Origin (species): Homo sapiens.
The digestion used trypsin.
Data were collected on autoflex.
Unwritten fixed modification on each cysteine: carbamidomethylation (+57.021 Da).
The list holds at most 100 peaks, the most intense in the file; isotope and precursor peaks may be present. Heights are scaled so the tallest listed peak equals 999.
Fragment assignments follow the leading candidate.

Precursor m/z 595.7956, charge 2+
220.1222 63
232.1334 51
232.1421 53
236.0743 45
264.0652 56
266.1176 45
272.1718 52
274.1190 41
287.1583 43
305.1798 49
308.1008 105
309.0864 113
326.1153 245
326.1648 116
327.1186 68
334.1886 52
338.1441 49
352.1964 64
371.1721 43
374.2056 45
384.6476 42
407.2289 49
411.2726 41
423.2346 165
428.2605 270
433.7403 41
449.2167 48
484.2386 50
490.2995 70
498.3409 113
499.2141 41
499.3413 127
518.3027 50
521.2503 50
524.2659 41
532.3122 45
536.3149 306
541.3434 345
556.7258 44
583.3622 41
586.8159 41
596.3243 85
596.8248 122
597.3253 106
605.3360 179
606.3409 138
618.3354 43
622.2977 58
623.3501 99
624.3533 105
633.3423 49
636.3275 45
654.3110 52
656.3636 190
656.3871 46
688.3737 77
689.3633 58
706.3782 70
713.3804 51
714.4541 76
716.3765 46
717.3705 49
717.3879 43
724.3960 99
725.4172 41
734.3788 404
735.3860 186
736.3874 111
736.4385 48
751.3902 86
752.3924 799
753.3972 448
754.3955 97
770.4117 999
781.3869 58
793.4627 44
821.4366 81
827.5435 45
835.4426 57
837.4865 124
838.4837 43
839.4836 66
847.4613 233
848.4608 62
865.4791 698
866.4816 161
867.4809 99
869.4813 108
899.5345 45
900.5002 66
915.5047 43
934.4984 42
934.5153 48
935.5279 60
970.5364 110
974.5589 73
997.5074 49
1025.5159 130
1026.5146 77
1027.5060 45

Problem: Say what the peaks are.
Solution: 326.1153 y2 +CF, 352.1964 b3 +LHT, 423.2346 b4 +A, 536.3149 b5 +L, 623.3501 b6 +S, 752.3924 b7 +E, 865.4791 b8 +L, 1025.5159 b9 +C, 334.1886 b3-H2O, 518.3027 b5-H2O, 605.3360 b6-H2O, 734.3788 b7-H2O, 847.4613 b8-H2O, 724.3960 a7, 837.4865 a8, 997.5074 a9, 327.1186 y2 isotope, 606.3409 b6-H2O isotope, 735.3860 b7-H2O isotope, 736.3874 b7-H2O 2nd isotope, 753.3972 b7 isotope, 754.3955 b7 2nd isotope, 838.4837 a8 isotope, 848.4608 b8-H2O isotope, 866.4816 b8 isotope, 867.4809 b8 2nd isotope, 1026.5146 b9 isotope

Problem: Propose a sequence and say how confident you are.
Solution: LHTALSELCF 99%

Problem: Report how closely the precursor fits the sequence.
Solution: By calculation the m/z is 595.7973, which means an error of -2.9 ppm.

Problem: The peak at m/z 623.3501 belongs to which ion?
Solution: m/z 623.3501 = b6; the first 6 residues (LHTALS), charge 1+.

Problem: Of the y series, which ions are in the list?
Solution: y2.

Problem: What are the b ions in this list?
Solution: b3, b4, b5, b6, b7, b8 and b9.